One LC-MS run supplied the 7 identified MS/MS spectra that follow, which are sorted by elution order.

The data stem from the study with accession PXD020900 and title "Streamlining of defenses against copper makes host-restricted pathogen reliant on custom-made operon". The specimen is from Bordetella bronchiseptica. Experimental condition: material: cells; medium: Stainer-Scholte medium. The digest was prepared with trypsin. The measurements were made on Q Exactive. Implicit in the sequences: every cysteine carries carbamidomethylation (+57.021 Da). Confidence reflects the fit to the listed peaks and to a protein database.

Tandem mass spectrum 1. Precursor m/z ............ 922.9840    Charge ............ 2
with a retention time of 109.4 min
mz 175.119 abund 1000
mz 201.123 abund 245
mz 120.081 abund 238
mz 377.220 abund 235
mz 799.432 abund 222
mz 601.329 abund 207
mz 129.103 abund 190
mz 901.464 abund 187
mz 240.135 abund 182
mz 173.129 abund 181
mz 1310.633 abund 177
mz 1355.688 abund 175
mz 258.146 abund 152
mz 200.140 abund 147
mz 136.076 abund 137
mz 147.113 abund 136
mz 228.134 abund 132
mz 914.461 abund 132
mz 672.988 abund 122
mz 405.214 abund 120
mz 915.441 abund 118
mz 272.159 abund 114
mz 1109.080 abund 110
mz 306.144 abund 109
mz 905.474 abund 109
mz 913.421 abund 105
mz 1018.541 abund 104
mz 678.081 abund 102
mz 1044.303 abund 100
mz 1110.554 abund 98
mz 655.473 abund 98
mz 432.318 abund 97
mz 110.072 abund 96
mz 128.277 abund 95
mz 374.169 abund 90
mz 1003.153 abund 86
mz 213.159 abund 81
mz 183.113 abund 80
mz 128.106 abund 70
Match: VTGFLGGSGNRPTPISER
Est. probability: 0.90
Also possible: n/a
Cleavages seen: 6 of 17
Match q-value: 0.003
Neutral mass: 1843.953 Da
Peak annotations:
ion	m/z
y1	175.119
b2	201.123
immonium F	120.081
a4	377.220
y7	799.432
y5	601.329
b3-H2O	240.135
a2	173.129
b3	258.146
internal LGG	228.134
b4	405.214
internal TGF	306.144
y3-NH3	374.169
b2-H2O	183.113

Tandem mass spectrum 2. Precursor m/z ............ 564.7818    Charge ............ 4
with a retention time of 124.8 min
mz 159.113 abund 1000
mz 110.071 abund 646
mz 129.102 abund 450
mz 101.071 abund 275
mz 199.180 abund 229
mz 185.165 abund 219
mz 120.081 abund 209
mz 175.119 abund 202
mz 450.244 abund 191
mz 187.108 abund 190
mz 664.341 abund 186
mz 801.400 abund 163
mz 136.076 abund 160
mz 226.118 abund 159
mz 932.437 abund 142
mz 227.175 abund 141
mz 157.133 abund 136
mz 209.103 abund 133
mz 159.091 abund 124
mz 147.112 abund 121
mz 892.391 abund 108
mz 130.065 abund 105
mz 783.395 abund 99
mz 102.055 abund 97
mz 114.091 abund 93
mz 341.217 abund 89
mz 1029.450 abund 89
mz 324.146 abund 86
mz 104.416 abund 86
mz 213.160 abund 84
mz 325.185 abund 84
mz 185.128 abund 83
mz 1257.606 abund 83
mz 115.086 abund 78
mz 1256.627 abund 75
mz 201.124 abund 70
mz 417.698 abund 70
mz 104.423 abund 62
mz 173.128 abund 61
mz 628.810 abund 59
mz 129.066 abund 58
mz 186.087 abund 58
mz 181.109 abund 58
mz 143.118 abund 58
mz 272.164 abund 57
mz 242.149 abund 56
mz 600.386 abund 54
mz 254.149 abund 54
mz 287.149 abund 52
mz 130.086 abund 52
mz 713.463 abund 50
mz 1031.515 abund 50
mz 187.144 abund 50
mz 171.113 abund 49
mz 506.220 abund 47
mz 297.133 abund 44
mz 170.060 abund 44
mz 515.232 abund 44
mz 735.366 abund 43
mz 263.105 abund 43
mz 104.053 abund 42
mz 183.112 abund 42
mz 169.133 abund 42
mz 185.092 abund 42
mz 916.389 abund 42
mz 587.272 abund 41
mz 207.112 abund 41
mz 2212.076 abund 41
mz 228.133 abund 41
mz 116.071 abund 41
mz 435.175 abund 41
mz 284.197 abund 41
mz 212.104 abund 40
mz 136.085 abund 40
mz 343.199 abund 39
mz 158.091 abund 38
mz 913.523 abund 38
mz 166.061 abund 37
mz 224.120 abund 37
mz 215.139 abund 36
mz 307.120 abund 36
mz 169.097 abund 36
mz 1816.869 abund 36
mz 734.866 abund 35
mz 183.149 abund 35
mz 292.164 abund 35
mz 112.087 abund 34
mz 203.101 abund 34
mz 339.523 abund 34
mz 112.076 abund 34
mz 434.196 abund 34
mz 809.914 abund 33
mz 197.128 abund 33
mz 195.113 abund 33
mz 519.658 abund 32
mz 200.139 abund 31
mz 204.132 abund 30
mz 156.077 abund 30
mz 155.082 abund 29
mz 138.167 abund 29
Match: SVQWHAYKPQVMHVDFQR
Est. probability: 0.99
Also possible: n/a
Cleavages seen: 9 of 17
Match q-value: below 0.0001
Neutral mass: 2255.098 Da
Peak annotations:
ion	m/z
a2	159.113
immonium H	110.071
immonium Q	101.071
immonium F	120.081
y1	175.119
y3	450.244
b2	187.108
y5	664.341
y6	801.400
immonium Y	136.076
y7	932.437
immonium W	159.091
y6-H2O	783.395
internal PQV	325.185
y10	1256.627
y10²⁺	628.810
y8	1031.515
immonium M	104.053
y1-NH3	158.091
b2-H2O	169.097
immonium R-NH3	112.087
y13²⁺	809.914

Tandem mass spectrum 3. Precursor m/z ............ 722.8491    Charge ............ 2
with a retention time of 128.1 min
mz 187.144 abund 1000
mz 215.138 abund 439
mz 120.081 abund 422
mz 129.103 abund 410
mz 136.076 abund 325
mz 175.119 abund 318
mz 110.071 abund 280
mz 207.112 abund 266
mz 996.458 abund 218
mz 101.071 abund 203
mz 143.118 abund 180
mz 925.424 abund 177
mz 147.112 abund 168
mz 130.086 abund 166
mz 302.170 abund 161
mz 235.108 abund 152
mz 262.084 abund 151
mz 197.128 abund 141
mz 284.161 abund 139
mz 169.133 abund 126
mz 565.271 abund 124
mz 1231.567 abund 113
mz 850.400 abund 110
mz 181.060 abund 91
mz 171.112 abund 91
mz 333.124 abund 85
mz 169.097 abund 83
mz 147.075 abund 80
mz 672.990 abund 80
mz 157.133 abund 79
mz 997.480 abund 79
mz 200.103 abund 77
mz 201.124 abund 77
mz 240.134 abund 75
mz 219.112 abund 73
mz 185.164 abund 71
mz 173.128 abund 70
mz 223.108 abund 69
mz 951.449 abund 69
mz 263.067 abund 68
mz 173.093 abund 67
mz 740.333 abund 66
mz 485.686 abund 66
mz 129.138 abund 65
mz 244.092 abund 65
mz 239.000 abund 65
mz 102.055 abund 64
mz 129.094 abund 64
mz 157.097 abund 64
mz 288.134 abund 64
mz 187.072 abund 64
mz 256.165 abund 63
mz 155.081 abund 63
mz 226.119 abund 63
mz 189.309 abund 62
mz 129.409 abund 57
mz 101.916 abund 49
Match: TLSFAGESYNEVK
Est. probability: 0.90
Also possible: n/a
Cleavages seen: 5 of 12
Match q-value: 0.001
Neutral mass: 1443.684 Da
Peak annotations:
ion	m/z
a2	187.144
b2	215.138
immonium F	120.081
y1-H2O	129.103
immonium Y	136.076
internal SF-CO	207.112
y9	996.458
y8	925.424
y1	147.112
y1-NH3	130.086
b3	302.170
internal SF	235.108
b2-H2O	197.128
b3-H2O	284.161
internal LS	201.124
internal FA	219.112
internal LS-CO	173.128
internal NE	244.092
immonium E	102.055
internal GE	187.072

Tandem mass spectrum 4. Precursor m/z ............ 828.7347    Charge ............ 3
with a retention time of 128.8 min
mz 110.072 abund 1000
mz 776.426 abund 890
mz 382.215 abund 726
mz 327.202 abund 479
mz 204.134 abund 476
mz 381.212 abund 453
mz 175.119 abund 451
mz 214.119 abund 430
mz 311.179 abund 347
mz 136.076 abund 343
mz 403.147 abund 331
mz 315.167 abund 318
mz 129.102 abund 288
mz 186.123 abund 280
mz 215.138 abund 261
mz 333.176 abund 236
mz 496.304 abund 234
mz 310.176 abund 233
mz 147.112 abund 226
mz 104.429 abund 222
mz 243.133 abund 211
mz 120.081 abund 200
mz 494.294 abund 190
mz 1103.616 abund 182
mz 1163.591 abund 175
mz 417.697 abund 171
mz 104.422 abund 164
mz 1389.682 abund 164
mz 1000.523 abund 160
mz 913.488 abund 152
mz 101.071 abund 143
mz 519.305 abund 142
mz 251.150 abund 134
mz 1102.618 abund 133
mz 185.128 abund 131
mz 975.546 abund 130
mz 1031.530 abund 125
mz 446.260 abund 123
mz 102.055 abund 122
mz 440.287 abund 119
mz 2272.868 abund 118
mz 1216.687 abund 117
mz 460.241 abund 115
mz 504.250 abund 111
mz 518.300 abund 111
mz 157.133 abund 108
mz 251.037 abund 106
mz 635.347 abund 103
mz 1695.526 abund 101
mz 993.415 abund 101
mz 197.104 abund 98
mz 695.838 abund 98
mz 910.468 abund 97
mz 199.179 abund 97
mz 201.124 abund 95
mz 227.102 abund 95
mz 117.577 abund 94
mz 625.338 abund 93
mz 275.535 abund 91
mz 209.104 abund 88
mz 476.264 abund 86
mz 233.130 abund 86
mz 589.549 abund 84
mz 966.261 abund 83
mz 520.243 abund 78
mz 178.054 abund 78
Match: EIAAHLM[+15.9949]QANPEYSHPYLVER
Est. probability: 0.90
Also possible: n/a
Cleavages seen: 8 of 20
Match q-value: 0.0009
Neutral mass: 2483.182 Da
Peak annotations:
ion	m/z
immonium H	110.072
y6	776.426
y1	175.119
immonium Y	136.076
a2	215.138
b2	243.133
y9	1163.591
y11	1389.682
y8	1000.523
y7	913.488
immonium Q	101.071
b10-CH4SO	1031.530
a1	102.055
b5-H2O	504.250
b6	635.347

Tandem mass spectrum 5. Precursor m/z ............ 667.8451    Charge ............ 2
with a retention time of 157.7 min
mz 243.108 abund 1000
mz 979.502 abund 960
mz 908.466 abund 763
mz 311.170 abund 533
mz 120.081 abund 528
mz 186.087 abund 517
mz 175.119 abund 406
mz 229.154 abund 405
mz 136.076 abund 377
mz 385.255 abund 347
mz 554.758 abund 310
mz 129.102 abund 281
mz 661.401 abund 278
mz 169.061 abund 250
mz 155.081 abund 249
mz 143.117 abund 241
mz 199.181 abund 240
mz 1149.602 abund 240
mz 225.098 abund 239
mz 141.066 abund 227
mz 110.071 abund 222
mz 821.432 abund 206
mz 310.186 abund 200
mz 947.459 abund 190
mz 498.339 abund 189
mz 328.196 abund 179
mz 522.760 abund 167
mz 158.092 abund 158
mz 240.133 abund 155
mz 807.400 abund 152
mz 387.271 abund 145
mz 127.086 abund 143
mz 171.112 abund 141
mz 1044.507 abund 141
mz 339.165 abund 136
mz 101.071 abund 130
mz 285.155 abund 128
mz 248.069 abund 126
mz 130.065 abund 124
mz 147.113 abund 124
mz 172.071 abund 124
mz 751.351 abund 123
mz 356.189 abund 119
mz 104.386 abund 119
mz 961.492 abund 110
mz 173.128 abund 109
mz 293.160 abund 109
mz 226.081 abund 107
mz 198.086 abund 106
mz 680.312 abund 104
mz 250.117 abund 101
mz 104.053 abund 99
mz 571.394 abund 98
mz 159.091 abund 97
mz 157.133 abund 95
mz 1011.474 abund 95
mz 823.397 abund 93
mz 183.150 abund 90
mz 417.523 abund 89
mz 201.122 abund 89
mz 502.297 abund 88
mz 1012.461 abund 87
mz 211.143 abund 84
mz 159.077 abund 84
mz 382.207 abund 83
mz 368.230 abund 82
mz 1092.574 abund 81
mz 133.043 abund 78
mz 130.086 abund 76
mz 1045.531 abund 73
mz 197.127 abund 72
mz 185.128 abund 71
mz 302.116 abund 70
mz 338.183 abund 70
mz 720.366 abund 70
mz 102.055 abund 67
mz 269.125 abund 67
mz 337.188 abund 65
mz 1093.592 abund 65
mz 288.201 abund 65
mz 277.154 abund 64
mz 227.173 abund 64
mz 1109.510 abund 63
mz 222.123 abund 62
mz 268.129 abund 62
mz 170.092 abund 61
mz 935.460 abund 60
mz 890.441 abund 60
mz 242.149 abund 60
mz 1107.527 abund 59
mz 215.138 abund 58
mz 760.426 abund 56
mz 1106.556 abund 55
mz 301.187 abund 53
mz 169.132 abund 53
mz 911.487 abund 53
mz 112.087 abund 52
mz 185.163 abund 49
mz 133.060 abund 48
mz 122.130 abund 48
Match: LLPGM[+15.9949]SSMDVLR
Est. probability: 0.90
Also possible: n/a
Cleavages seen: 8 of 11
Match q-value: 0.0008
Neutral mass: 1333.676 Da
Peak annotations:
ion	m/z
y1	175.119
y10²⁺	554.758
a2	199.181
y9-CH4SO	947.459
y10-CH4SO²⁺	522.760
y1-NH3	158.092
y7	807.400
y3	387.271
y10-CH4SO	1044.507
immonium M	104.053
y9	1011.474
y4	502.297
y6	720.366
y2	288.201
b2	227.173
y8-CH4SO	890.441
immonium R-NH3	112.087

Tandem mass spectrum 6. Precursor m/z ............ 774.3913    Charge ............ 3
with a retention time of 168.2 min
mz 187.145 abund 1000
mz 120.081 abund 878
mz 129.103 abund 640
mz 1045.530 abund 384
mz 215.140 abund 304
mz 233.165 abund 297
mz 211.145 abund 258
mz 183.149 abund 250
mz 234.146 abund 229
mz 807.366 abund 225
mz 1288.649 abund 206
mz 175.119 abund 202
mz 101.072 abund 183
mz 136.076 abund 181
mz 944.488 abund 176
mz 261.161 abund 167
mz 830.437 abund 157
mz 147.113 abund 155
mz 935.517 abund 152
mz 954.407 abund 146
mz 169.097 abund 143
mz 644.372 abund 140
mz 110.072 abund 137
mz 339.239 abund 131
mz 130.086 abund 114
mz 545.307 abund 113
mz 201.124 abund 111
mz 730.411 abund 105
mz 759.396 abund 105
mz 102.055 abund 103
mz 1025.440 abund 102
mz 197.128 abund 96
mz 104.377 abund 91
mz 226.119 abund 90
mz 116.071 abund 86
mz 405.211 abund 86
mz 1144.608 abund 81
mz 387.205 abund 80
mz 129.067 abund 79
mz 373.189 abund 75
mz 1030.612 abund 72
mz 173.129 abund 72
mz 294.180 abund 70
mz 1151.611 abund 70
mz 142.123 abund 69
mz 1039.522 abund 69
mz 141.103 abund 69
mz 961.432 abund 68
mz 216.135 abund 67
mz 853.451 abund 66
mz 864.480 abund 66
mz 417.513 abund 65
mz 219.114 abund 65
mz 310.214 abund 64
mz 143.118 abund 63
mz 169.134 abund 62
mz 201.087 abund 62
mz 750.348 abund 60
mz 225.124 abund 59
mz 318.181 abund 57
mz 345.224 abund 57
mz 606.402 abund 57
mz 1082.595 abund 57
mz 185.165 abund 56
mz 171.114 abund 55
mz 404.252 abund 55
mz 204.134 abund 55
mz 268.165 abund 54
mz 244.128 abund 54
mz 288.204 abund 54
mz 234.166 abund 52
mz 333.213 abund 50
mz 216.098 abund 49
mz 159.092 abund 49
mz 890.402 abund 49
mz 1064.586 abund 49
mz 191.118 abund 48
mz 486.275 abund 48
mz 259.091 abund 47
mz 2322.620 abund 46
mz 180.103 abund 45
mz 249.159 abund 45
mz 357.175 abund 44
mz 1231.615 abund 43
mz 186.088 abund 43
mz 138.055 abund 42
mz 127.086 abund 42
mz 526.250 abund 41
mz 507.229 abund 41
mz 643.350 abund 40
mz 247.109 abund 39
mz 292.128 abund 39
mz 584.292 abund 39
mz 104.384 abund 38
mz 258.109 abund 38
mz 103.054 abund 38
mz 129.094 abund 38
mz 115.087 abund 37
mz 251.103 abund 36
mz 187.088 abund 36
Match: TIPLKPAVEEAFAM[+15.9949]GGCEAVSK
Est. probability: 0.90
Also possible: n/a
Cleavages seen: 9 of 21
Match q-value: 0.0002
Neutral mass: 2320.152 Da
Peak annotations:
ion	m/z
a2	187.145
immonium F	120.081
y1-H2O	129.103
b2	215.140
y2	234.146
y8	807.366
y1	147.113
y9	954.407
internal PLK	339.239
y1-NH3	130.086
immonium E	102.055
y10	1025.440
b2-H2O	197.128
b3-H2O	294.180
y2-H2O	216.135
y7	750.348
internal PLKPAV	606.402
y4	404.252
internal PAV	268.165
y3	333.213
y9-CH4SO	890.402
internal PAVEE	526.250

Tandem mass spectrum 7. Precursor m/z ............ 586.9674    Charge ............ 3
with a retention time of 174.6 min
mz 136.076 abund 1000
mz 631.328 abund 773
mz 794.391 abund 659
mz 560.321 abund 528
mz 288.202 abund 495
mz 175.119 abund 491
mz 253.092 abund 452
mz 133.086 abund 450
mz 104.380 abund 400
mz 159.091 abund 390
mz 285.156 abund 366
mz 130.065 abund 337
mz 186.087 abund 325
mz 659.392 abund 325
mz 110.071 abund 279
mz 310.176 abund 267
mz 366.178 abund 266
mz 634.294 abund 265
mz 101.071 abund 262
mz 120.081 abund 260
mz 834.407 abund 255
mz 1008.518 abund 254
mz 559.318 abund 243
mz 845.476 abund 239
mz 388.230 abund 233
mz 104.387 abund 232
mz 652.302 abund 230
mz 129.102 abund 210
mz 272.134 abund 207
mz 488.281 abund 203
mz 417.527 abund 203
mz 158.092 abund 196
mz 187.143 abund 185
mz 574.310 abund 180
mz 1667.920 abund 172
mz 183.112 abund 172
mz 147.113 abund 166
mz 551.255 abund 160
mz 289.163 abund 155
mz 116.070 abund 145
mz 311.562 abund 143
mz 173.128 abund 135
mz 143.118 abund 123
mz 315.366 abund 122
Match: DHLGQTVTLYGWVNR
Est. probability: 0.99
Also possible: n/a
Cleavages seen: 11 of 14
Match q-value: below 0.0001
Neutral mass: 1757.880 Da
Peak annotations:
ion	m/z
immonium Y	136.076
y5	631.328
y6	794.391
y1	175.119
b2	253.092
immonium W	159.091
internal GQ	186.087
immonium H	110.071
b3	366.178
b6-H2O	634.294
immonium Q	101.071
b8-H2O	834.407
y8	1008.518
y3	388.230
b6	652.302
y2-NH3	272.134
y1-NH3	158.092
y4	574.310
b5	551.255
y2	289.163